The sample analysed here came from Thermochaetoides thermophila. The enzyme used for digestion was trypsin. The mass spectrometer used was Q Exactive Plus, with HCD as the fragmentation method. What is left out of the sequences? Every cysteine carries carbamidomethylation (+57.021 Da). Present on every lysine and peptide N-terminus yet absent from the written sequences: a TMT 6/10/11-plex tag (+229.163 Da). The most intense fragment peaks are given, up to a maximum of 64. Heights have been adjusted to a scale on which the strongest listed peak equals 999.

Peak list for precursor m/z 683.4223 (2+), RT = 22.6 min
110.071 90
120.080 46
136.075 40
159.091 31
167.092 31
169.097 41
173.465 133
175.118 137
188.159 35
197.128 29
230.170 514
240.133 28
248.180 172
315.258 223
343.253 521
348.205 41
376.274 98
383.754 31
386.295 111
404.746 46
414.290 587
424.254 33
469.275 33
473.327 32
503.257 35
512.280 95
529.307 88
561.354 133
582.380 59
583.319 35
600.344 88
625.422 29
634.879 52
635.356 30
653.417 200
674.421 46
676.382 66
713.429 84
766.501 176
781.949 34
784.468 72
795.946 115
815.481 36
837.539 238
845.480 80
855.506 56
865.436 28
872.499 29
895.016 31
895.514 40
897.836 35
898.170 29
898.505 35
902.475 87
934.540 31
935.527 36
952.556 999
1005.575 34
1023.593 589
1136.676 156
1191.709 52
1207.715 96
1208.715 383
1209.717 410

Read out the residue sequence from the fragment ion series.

Converting the precursor at m/z 683.4223 (2+) to neutral mass gives 1364.830 Da.

Starting from water plus a proton (19.018), the y series reads from the C-terminus:
y1 175.118: +156.100 = R
y 529.307: +354.189 = residues left unassigned
y 600.344: +71.037 = A
y 713.429: +113.085 = L/I
y 784.468: +71.039 = A
y 855.506: +71.038 = A
y 952.556: +97.050 = P
y 1023.593: +71.037 = A
How far from the last y ion to MH+? 342.24 = L/I with the terminal +229.16

Stepping through the b ions from the N-terminus, beginning from a proton (1.007):
b1 343.253: +342.246 = L/I with the terminal +229.16
b2 414.290: +71.037 = A
b4 582.380: +168.090 = a gap consistent with A + P
b5 653.417: +71.037 = A
b6 766.501: +113.084 = L/I
b7 837.539: +71.038 = A

Sequence with mass gaps: LAPAALA<354.189>R. Read L as L or I.

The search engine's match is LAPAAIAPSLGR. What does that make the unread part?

The gap of 354.189 is PSLG, calculated 354.190.
Whole peptide: calculated 1364.834 Da, measured 1364.830.

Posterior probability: 0.99
Peak assignments: 169.097: internal AP, 175.118: y1, 230.170: whole tag, 240.133: internal APA, 315.258: a1, 343.253: b1, 386.295: a2, 414.290: b2, 424.254: internal PAAIA, 512.280: y5-NH3, 529.307: y5, 582.380: b4, 583.319: y6-NH3, 600.344: y6, 625.422: a5, 653.417: b5, 674.421: precursor-H2O++, 713.429: y7, 766.501: b6, 784.468: y8, 837.539: b7, 855.506: y9, 934.540: y10-H2O, 935.527: y10-NH3, 952.556: y10, 1005.575: y11-H2O, 1023.593: y11